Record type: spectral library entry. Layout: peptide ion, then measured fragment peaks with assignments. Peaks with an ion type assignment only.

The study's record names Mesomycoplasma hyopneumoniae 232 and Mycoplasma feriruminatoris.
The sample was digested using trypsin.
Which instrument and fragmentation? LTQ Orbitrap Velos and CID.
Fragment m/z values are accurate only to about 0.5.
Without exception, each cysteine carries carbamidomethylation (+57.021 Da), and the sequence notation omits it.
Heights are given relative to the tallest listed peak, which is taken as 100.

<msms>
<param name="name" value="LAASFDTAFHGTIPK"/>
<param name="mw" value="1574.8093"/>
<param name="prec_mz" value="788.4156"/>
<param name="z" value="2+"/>
<peak_list>
  <ion moz="244.15" abundance="25" label="y(2)"/>
  <ion moz="357.17" abundance="10" label="y(3)"/>
  <ion moz="486.31" abundance="11" label="y(9)^2+"/>
  <ion moz="515.30" abundance="28" label="y(5)"/>
  <ion moz="617.41" abundance="22" label="y(11)^2+"/>
  <ion moz="652.24" abundance="57" label="y(6)"/>
  <ion moz="653.43" abundance="20" label="y(6) iso1"/>
  <ion moz="661.01" abundance="57" label="y(12)^2+"/>
  <ion moz="696.52" abundance="100" label="y(13)^2+"/>
  <ion moz="732.09" abundance="39" label="y(14)^2+"/>
  <ion moz="759.47" abundance="10" label="b(8)-H2O"/>
  <ion moz="799.56" abundance="24" label="y(7)"/>
  <ion moz="800.55" abundance="14" label="y(7) iso1"/>
  <ion moz="853.55" abundance="8" label="y(8)-NH3"/>
  <ion moz="870.51" abundance="40" label="y(8)"/>
  <ion moz="871.46" abundance="22" label="y(8) iso1"/>
  <ion moz="971.53" abundance="49" label="y(9)"/>
  <ion moz="972.57" abundance="22" label="y(9) iso1"/>
  <ion moz="1061.58" abundance="26" label="b(10)"/>
  <ion moz="1062.59" abundance="19" label="b(10) iso1"/>
  <ion moz="1086.64" abundance="60" label="y(10)"/>
  <ion moz="1087.55" abundance="41" label="y(10) iso1"/>
  <ion moz="1201.60" abundance="8" label="b(12)-H2O"/>
  <ion moz="1219.64" abundance="23" label="b(12)"/>
  <ion moz="1220.60" abundance="10" label="b(12) iso1"/>
  <ion moz="1233.68" abundance="28" label="y(11)"/>
  <ion moz="1234.65" abundance="15" label="y(11) iso1"/>
  <ion moz="1314.71" abundance="40" label="b(13)-H2O"/>
  <ion moz="1315.67" abundance="25" label="b(13)-H2O iso1"/>
  <ion moz="1320.74" abundance="11" label="y(12)"/>
  <ion moz="1332.76" abundance="93" label="b(13)"/>
  <ion moz="1333.67" abundance="71" label="b(13) iso1"/>
</peak_list>
</msms>
Match probability: 0.99